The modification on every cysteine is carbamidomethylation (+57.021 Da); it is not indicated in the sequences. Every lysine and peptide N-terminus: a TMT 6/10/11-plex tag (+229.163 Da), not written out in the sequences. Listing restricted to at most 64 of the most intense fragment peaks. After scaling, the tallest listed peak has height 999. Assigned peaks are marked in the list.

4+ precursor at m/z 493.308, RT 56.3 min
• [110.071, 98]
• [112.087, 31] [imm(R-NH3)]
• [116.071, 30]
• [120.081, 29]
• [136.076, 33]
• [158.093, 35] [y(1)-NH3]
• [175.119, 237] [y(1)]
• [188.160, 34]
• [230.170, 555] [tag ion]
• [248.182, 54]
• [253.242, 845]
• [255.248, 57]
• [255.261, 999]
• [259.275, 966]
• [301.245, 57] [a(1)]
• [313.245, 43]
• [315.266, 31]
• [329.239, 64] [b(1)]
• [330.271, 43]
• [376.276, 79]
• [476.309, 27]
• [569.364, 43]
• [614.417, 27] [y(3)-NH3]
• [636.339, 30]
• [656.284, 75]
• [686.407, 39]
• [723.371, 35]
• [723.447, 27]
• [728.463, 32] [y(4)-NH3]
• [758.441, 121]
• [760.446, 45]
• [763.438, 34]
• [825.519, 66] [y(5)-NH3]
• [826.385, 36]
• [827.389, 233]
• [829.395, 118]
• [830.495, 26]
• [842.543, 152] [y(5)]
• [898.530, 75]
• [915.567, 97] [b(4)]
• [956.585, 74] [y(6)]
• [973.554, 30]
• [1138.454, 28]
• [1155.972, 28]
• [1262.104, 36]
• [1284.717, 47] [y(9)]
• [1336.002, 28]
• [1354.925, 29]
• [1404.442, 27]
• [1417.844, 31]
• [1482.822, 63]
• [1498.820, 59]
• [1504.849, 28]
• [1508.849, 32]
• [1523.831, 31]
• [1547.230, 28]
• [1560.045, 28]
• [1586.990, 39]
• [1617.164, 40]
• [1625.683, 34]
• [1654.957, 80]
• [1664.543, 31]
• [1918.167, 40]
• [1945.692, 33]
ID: VKNDVNPNKVR
ID confidence: fairly confident, 90%
Competing matches: none close
PTMs: only the fixed ones; Formula: C78[13C]12H155N22[15N]3O23; Theoretical neutral mass: 1969.2041 Da; Bonds covered: 6 of 10; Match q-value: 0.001; Source protein: Calponin-homology (CH) domain-containing protein (MGAL_10B092334B, A0A8B6CEG0); Position in protein: 1573-1583; Precursor neutral mass: 1969.203 Da

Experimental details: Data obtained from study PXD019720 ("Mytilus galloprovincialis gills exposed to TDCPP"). The sample material stems from Mytilus galloprovincialis. Sample conditions: run type: fraction series; material: gills; mixed conditions: control, solvent control (acetone) and TDCPP 10 µg/L at 7 and 28 days; extract: high pH reversed-phase peptide fraction; fraction: fraction 7. Proteins were subjected to digestion with trypsin. These spectra were measured on LTQ Orbitrap Elite.